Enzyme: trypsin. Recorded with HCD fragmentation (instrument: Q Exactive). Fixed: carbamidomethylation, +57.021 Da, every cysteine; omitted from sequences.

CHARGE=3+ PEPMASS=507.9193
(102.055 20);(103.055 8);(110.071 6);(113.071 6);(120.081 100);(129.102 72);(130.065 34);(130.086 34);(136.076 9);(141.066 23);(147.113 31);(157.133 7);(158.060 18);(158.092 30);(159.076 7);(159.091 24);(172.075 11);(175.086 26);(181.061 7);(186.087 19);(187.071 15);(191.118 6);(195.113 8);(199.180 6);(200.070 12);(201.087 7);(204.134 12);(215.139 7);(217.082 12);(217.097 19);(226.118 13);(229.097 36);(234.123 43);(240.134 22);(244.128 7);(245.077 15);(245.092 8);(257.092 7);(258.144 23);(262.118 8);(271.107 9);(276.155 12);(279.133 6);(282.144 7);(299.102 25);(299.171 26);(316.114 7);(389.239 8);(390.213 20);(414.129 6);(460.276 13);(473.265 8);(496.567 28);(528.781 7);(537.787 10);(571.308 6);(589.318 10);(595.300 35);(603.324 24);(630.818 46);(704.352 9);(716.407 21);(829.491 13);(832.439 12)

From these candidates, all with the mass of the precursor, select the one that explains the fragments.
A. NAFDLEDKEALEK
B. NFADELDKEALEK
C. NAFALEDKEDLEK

Option B.

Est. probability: 0.99
Interpreted peaks:
m/z 147.113: y1
m/z 276.155: y2
m/z 389.239: y3
m/z 460.276: y4
m/z 589.318: y5
m/z 832.439: y7
m/z 473.265: y8^2
m/z 537.787: y9^2
m/z 595.300: y10^2
m/z 630.818: y11^2
m/z 704.352: y12^2
m/z 262.118: b2
m/z 129.102: y1-H2O
m/z 130.086: y1-NH3
m/z 258.144: y2-H2O
m/z 571.308: y5-H2O
m/z 528.781: y9-H2O^2
m/z 245.092: b2-NH3
m/z 234.123: a2
m/z 316.114: internal ADE
m/z 102.055: Imm-E
m/z 120.081: Imm-F